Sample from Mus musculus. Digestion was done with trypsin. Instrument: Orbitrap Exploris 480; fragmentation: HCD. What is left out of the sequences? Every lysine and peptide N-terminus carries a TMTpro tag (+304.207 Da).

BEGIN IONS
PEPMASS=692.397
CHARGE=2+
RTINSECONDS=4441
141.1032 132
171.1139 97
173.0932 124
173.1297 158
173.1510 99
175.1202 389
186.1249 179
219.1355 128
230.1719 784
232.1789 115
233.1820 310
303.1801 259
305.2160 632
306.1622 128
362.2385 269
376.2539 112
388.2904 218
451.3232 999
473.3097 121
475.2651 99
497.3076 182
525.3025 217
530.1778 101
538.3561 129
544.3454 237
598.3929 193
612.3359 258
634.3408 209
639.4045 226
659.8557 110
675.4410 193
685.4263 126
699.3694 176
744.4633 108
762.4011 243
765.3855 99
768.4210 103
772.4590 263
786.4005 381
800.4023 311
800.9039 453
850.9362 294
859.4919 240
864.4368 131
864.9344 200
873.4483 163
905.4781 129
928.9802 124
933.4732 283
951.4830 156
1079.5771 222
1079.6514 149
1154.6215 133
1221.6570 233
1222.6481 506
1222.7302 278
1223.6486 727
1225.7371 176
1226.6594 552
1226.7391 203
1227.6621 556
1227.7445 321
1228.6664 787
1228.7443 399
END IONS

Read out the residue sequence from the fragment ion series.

For precursor m/z 692.397 and charge 2+: neutral mass 1382.779 Da.

y ladder, starting at 19.018 for water plus a proton, read from the C-terminus:
y1 451.3232: +432.3054 = K(+304.21)
y2 598.3929: +147.0697 = F
y3 685.4263: +87.0334 = S
y4 772.4590: +87.0327 = S
y5 859.4919: +87.0329 = S
From the final y ion to the full peptide (MH+): 524.29 = a gap, perhaps G + Y, after taking off the terminal +304.21

From the N-terminus, the b series, with one proton (1.007) as its origin:
b1 362.2385: +361.2312 = G with the terminal +304.21
b2 525.3025: +163.0640 = Y
b3 612.3359: +87.0334 = S
b4 699.3694: +87.0335 = S
b5 786.4005: +87.0311 = S
b6 933.4732: +147.0727 = F
Final b -> MH+ less water: 432.30 = K(+304.21)

Peptide: GYSSSFK | calculated mass: 1382.769 Da.

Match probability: 99%
Ions assigned: y_1 = 451.32, intact tag = 305.22, b_5 = 786.40, b_6 = 933.47, b_1 = 362.24, y_4 = 772.46, b_3 = 612.34, y_5 = 859.49, b_2 = 525.30, y_2 = 598.39, a_2 = 497.31, b_4 = 699.37, a_6 = 905.48, y_3 = 685.43